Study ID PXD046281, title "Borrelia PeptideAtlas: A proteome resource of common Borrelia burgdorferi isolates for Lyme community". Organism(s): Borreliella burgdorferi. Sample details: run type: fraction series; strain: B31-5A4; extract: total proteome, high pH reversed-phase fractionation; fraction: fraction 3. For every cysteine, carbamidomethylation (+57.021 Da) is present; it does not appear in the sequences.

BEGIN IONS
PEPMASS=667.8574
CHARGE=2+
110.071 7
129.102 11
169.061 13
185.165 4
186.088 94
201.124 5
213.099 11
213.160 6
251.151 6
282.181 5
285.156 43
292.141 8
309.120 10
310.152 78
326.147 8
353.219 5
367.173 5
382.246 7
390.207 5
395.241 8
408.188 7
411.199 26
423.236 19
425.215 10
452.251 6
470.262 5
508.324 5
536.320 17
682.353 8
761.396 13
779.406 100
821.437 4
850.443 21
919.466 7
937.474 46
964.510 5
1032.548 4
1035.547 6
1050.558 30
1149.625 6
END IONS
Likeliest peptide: no peptide assigned